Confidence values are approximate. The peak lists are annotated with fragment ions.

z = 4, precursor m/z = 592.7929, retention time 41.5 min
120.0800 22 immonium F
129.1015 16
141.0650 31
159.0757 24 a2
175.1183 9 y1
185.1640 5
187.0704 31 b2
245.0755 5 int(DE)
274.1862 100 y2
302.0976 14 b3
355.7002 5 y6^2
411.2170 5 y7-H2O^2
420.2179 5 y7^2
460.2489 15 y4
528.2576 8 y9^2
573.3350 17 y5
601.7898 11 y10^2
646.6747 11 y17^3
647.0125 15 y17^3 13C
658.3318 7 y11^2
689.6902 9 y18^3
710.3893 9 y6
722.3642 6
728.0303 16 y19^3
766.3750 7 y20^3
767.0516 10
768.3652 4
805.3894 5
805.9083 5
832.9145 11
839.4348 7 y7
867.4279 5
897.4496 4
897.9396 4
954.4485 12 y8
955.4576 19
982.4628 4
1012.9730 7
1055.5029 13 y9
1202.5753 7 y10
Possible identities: {"ADDEGNRPVVLFTDEHIADVR": "confident"}
Modifications: none; Molecular formula: C101H158N30O36; Theoretical neutral mass: 2367.1455 Da; Intensity explained: 74%; Backbone bonds with an ion: 14 of 20; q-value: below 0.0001; Taxon: Caenorhabditis elegans

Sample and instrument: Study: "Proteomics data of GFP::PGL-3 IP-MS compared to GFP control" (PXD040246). The sample under study is from Caenorhabditis elegans. Sample conditions: material: embryos; treatment: heat stress (26 °C); extract: GFP-Trap immunoprecipitation. Protease for the digest: trypsin. Spectra from Orbitrap Exploris 480, fragmentation method HCD.